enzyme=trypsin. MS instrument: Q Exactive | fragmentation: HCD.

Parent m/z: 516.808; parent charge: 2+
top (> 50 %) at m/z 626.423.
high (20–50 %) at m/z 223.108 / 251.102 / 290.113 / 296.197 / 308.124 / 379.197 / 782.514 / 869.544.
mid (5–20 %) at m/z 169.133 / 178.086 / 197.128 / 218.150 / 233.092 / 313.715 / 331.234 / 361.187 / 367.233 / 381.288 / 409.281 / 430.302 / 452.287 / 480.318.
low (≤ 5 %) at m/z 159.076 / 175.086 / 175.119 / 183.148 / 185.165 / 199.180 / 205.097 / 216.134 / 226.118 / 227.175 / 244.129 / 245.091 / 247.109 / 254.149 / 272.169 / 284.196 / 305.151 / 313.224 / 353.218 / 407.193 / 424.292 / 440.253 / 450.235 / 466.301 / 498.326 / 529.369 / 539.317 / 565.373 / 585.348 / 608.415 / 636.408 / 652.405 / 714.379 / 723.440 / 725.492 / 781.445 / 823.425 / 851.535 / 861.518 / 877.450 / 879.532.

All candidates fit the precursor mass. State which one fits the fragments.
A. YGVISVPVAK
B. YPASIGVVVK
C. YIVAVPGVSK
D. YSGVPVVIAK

It is D, YSGVPVVIAK. The matched b and y ions number 2 for A, 1 for B, 1 for C and 12 for D.

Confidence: firm, 99%
Peak identities:
ion	m/z
y(6)+	626.423
b(3)-H2O+	290.113
a(2)+	223.108
VPV internal	296.197
y(8)+	782.514
y(9)+	869.544
a(4)+	379.197
b(2)+	251.102
b(3)+	308.124
y(3)+	331.234
PVVI internal	409.281
VP internal	197.128
y(4)+	430.302
PVVIA internal	480.318
b(2)-H2O+	233.092
y(2)+	218.150
y(6)++	313.715
VP-CO internal	169.133
y(7)+	725.492
GVPV internal	353.218
b(4)+	407.193
y(5)+	529.369
SGV internal	244.129
y(3)-H2O+	313.224
SGV-H2O internal	226.118
VIA internal	284.196
y(9)-H2O+	851.535
GVP internal	254.149